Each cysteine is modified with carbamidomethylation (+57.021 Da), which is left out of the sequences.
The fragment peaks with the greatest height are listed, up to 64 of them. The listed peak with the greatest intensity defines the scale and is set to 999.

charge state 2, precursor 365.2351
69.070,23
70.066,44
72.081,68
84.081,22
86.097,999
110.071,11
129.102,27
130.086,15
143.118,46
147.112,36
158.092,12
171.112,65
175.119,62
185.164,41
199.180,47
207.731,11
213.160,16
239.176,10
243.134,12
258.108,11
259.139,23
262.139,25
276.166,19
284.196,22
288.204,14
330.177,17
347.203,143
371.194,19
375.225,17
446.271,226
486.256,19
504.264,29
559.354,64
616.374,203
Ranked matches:
1. LGIVATR	0.95
Mods: none | Calculated mass: 728.4545 Da | Matched intensity: 84% | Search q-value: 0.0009 | Observed mass: 728.456 Da
Identified fragments:
69.070,23 (n/a)
70.066,44 (n/a)
72.081,68 (imm. V)
84.081,22 (n/a)
86.097,999 (imm. L/I)
110.071,11 (n/a)
129.102,27 (n/a)
130.086,15 (n/a)
143.118,46 (a2)
147.112,36 (n/a)
158.092,12 (y1-NH3)
171.112,65 (b2)
175.119,62 (y1)
185.164,41 (internal-IV-CO)
199.180,47 (n/a)
207.731,11 (n/a)
213.160,16 (internal-IV)
239.176,10 (n/a)
243.134,12 (n/a)
258.108,11 (n/a)
259.139,23 (y2-NH3)
262.139,25 (n/a)
276.166,19 (y2)
284.196,22 (b3)
288.204,14 (n/a)
330.177,17 (y3-NH3)
347.203,143 (y3)
371.194,19 (n/a)
375.225,17 (n/a)
446.271,226 (y4)
486.256,19 (n/a)
504.264,29 (n/a)
559.354,64 (y5)
616.374,203 (y6)

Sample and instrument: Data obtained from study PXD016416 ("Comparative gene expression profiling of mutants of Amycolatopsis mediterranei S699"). Biological source: Amycolatopsis mediterranei S699. Sample details: material: cells. Proteolysis: trypsin. The spectra were recorded on Q Exactive.